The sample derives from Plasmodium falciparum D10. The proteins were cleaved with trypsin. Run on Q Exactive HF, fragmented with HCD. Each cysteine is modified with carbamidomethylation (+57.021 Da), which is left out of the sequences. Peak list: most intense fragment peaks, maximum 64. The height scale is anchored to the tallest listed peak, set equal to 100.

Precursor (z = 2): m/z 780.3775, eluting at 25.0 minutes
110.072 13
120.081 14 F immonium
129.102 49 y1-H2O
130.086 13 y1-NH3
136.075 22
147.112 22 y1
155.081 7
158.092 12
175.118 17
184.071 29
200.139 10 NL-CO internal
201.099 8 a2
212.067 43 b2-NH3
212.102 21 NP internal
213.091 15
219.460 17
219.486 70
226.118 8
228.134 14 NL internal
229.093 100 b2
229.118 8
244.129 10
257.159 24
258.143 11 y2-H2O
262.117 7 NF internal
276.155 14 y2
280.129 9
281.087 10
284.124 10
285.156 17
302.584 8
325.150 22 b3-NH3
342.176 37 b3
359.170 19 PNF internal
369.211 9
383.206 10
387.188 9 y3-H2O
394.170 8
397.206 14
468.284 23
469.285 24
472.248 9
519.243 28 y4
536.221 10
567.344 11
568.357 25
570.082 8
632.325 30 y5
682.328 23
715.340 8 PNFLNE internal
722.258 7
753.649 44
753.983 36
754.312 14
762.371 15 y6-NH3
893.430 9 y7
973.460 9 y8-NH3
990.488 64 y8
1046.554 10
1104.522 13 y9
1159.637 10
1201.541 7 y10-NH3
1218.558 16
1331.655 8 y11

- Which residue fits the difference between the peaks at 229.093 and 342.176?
  The observed gap, 113.083, agrees with the residue mass of leucine or isoleucine (L/I), 113.084.

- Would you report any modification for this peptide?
  None to report.

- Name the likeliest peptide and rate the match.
  NNLNNPNFLNEEK
Assignment confidence: very high, 99%

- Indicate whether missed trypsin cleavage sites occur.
  There are none.

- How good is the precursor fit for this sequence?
  The deviation from the calculated m/z of 780.3761 is +1.8 ppm.

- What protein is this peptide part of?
  CPSF (Cleavage and polyadenylation specific factor), subunit A, putative (PF3D7_0317700, O77380), residues 1272 to 1284.